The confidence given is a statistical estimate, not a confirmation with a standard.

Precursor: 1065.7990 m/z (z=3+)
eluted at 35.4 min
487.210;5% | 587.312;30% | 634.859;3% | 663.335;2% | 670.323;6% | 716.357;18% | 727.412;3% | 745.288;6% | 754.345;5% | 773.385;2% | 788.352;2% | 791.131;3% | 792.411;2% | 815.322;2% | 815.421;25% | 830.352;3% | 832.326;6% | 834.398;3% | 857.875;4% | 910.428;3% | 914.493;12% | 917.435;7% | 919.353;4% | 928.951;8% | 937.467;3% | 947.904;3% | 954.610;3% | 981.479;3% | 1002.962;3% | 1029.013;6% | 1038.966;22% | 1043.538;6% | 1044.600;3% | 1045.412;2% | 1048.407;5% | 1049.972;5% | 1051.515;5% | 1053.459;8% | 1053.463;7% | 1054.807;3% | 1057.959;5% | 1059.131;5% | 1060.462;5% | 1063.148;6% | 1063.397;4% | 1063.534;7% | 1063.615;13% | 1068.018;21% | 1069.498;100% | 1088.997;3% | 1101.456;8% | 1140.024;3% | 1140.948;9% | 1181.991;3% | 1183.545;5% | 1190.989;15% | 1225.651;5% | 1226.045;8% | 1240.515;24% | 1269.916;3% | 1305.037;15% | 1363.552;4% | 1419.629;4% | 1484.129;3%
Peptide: VEEEEESSTVN[Deamidated]EGDDKSGETEVVEPSEVR (prob. 75%)
Observed mass: 3194.375 Da
Fragment assignments:
- b4, 487.210
- y5, 587.312
- y6, 716.357
- b6, 745.288
- y14²⁺, 773.385
- y7, 815.421
- b7, 832.326
- y8, 914.493
- b8, 919.353
- y19²⁺, 1038.966
- y9, 1043.538
- b10-H2O, 1101.456
- b22-H2O²⁺, 1181.991
- b22²⁺, 1190.989
- y23²⁺, 1226.045
- b23²⁺, 1240.515
- b24²⁺, 1305.037
- b12, 1363.552
- y26²⁺, 1419.629
- y27²⁺, 1484.129

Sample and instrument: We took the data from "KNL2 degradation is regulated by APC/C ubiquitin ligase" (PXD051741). Taxon: Arabidopsis thaliana. Recorded for this sample: extract: IgG bead affinity purification, in-gel tryptic digest. Protease used: trypsin. Instrument used: maXis.